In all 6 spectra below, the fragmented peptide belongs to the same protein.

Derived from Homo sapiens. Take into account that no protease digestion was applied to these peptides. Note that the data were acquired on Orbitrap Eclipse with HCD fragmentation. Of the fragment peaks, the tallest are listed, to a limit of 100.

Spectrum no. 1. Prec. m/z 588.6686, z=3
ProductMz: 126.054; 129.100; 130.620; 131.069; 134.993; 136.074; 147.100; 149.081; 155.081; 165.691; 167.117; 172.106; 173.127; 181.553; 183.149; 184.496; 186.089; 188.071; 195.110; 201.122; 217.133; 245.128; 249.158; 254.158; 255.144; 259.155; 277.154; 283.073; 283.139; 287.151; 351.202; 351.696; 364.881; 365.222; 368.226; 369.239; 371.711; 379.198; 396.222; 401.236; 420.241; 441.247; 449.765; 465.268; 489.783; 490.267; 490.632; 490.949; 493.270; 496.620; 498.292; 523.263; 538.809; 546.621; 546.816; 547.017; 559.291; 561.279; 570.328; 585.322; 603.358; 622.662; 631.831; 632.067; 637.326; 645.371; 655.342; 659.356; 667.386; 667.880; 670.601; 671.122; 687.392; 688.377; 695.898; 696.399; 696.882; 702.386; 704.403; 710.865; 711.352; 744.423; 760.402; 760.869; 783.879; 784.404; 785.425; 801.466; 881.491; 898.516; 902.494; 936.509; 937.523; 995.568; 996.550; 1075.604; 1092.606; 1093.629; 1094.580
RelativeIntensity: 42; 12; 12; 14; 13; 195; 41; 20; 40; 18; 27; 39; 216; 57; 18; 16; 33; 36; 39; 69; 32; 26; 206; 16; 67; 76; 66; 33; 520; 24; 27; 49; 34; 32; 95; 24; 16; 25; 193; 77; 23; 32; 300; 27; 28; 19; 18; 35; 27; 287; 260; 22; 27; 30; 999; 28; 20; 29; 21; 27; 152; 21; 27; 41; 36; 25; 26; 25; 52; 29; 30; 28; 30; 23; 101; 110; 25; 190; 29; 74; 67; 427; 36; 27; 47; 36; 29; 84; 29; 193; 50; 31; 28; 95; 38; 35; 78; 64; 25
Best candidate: YLPGQLPPPPLYRPR
Assignment confidence: 0.99
Peak identities:
ion	m/z
imm Y	136.074
PG internal	155.081
PP-CO internal	167.117
PP internal	195.110
a2	249.158
y2-H2O	254.158
y2-NH3	255.144
b2	277.154
PGQ internal	283.139
LPGQ internal	396.222
y6²⁺	401.236
y7-NH3²⁺	441.247
y7²⁺	449.765
y8-NH3²⁺	489.783
PGQLP internal	493.270
y13³⁺	496.620
y8²⁺	498.292
y9²⁺	546.816
b5	559.291
y10²⁺	603.358
b6-NH3	655.342
y11²⁺	667.386
y5-NH3	687.392
y12²⁺	695.898
y12²⁺ M+1	696.399
y5	704.403
y13²⁺	744.423
y6	801.466
y7-NH3	881.491
y7	898.516
y8	995.568
y9-NH3	1075.604
y9	1092.606

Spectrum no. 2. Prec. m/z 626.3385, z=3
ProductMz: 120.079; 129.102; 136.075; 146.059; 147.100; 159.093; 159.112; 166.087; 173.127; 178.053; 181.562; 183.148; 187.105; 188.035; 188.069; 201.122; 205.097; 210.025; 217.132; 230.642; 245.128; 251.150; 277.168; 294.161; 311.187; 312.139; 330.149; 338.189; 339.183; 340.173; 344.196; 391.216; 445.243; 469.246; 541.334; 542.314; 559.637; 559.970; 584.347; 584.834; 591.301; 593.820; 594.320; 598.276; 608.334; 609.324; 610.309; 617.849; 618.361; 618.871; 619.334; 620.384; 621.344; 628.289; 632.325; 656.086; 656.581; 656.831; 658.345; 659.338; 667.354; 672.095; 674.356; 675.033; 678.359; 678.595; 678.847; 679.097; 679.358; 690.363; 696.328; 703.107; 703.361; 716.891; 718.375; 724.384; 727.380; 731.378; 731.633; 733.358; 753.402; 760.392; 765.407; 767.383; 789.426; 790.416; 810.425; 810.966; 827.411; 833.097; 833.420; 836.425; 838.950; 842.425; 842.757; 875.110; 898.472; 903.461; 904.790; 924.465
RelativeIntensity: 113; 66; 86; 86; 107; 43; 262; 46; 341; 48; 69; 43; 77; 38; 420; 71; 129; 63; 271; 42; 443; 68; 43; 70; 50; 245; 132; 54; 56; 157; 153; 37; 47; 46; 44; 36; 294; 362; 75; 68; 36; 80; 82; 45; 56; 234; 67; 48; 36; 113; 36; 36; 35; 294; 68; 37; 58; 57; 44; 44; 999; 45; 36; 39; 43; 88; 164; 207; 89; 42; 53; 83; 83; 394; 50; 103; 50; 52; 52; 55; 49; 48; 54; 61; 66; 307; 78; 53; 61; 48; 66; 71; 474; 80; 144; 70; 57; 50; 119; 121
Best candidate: SLPFVPGRVPPSSFSRF
Assignment confidence: 0.99
Peak identities:
ion	m/z
imm F	120.079
y1	166.087
a2	173.127
b2	201.122
PFV internal	344.196
y3-H2O	391.216
b4	445.243
y15³⁺	559.637
y15³⁺ M+1	559.970
y11-NH3²⁺	610.309
b12²⁺	617.849
y12-H2O²⁺	658.345
y12²⁺	667.354
y13²⁺	716.891
y14²⁺	790.416
y7	827.411
y15²⁺	838.950
y8	924.465

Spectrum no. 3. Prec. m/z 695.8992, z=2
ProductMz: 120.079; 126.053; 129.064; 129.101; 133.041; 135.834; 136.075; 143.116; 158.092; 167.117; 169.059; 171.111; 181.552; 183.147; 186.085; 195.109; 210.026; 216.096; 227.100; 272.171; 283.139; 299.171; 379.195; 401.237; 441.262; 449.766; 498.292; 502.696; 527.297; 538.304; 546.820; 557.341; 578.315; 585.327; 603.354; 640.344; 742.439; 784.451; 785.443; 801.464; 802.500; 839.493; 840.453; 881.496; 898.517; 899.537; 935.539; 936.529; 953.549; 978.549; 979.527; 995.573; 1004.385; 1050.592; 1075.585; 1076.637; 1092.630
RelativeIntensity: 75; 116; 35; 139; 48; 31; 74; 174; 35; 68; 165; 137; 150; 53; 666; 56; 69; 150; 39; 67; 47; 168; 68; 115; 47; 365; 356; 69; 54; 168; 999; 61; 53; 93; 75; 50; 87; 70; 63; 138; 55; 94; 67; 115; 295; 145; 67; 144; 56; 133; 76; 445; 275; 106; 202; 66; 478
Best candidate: GQLPPPPLYRPR
Assignment confidence: 0.99
Peak identities:
ion	m/z
imm Y	136.075
a2	158.092
b2-NH3	169.059
b2	186.085
y2	272.171
b3	299.171
b4-NH3	379.195
y6²⁺	401.237
y7-NH3²⁺	441.262
y7²⁺	449.766
y8²⁺	498.292
y9-NH3²⁺	538.304
y9²⁺	546.820
y10²⁺	603.354
y6-NH3	784.451
y6	801.464
y7-NH3	881.496
y7	898.517
y8-NH3	978.549
y8	995.573
y9-NH3	1075.585
y9	1092.630

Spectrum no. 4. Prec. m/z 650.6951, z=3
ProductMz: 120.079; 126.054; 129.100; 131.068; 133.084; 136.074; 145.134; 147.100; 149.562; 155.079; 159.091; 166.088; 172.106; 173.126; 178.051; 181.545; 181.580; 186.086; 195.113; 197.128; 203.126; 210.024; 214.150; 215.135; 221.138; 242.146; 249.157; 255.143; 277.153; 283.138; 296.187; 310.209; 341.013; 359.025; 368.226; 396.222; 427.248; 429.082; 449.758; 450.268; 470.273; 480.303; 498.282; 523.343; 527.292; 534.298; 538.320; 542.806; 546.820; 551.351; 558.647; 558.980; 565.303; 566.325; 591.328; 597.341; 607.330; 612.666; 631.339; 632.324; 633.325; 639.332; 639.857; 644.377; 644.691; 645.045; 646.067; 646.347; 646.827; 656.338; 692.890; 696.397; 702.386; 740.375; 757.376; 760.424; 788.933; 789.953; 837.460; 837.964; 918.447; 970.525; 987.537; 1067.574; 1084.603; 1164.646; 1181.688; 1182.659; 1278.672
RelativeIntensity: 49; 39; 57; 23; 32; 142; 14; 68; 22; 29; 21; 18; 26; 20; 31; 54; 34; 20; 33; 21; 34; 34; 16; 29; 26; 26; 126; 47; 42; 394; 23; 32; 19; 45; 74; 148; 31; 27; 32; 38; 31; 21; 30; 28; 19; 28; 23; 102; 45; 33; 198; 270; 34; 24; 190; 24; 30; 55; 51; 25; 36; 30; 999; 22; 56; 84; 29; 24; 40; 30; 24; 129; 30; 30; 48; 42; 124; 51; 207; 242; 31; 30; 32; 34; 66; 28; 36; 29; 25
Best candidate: YLPGQLPPPPLYRPRW
Assignment confidence: 0.99
Peak identities:
ion	m/z
imm Y	136.074
PG internal	155.079
imm W	159.091
GQ internal	186.086
PP internal	195.113
a2	249.157
b2	277.153
PGQ internal	283.138
LPGQ internal	396.222
y8-NH3²⁺	534.298
y8²⁺	542.806
y14³⁺	558.647
y14³⁺ M+1	558.980
y9²⁺	591.328
y10-NH3²⁺	631.339
y10²⁺	639.857
precursor-H2O³⁺	644.691
y11²⁺	696.397
y12²⁺	760.424
y13²⁺	788.933
y14²⁺	837.460
y14²⁺ M+1	837.964
y7-NH3	970.525
y7	987.537
y8-NH3	1067.574
y8	1084.603

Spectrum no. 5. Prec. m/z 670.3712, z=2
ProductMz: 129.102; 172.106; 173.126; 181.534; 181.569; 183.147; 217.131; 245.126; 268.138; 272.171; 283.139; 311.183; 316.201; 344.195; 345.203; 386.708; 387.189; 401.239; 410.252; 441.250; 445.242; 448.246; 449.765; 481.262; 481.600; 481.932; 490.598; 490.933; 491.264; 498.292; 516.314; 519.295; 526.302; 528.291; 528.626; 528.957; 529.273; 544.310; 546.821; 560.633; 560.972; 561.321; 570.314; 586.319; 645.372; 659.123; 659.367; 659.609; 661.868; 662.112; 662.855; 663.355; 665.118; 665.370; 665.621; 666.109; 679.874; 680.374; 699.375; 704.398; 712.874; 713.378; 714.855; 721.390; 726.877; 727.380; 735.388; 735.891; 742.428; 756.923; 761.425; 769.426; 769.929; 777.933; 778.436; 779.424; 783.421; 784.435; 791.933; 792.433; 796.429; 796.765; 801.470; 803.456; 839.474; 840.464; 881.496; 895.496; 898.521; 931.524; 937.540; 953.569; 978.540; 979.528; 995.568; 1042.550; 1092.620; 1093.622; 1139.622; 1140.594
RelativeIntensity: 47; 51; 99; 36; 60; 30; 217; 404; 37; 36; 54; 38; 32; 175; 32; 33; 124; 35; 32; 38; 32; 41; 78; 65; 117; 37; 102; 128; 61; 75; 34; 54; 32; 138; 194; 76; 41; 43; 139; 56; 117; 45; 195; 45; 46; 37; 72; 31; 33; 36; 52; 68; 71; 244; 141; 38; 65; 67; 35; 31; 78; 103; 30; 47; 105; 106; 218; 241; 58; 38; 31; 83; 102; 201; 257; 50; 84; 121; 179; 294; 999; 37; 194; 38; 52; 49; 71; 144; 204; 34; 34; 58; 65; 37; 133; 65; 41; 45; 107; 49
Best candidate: SLPFVPGRVPPSS
Assignment confidence: 0.98
Peak identities:
ion	m/z
a2	173.126
PGR internal	311.183
PFV internal	344.195
y4	387.189
VPGR internal	410.252
PFVP internal	441.250
b4	445.242
y9²⁺	448.246
a5	516.314
b5-H2O	526.302
b5	544.310
y11²⁺	570.314
precursor-NH3²⁺	661.868
b7-H2O	680.374
y7	699.375
y8	796.429
y9	895.496
b9	953.569
y10	1042.550
y11	1139.622

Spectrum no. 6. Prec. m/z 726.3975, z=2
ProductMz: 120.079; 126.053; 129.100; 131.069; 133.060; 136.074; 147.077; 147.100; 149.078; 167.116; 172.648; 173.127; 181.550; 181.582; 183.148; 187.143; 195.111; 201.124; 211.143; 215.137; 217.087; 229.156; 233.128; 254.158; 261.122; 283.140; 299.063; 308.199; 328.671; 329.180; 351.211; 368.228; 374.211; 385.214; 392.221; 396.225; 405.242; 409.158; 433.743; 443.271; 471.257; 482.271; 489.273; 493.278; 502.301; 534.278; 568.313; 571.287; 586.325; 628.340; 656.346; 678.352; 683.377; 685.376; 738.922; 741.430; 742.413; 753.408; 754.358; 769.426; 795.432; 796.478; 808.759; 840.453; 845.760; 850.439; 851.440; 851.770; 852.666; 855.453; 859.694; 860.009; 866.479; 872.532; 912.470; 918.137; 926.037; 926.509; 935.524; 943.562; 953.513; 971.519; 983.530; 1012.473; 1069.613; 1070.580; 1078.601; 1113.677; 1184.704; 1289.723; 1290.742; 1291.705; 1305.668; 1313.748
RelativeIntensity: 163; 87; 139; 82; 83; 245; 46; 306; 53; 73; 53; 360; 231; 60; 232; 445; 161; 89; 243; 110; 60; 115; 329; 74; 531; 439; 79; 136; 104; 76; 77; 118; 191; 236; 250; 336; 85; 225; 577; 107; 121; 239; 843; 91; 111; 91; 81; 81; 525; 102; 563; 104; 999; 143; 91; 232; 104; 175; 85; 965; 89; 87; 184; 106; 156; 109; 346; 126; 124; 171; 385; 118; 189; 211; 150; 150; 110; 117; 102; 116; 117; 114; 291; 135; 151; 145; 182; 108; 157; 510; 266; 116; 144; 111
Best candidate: PYLPGQLPPPPLY
Assignment confidence: 0.99
Peak identities:
ion	m/z
imm Y	136.074
a2	233.128
b2	261.122
PGQ internal	283.140
LPP internal	308.199
b3	374.211
y3	392.221
LPGQ internal	396.225
b4	471.257
y4	489.273
PGQLP internal	493.278
PPPPL internal	502.301
y5	586.325
b6	656.346
y6	683.377
a7	741.430
b7	769.426
b8	866.479
y10	1078.601

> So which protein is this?
Opiorphin prepropeptide (OPRPN, Q99935).

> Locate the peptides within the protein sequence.
PYLPGQLPPPPLY (28-40), YLPGQLPPPPLYRPR (29-43), YLPGQLPPPPLYRPRW (29-44), GQLPPPPLYRPR (32-43), SLPFVPGRVPPSS (62-74), SLPFVPGRVPPSSFSRF (62-78).

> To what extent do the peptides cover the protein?
Out of 248 residues, 34; that is 14%.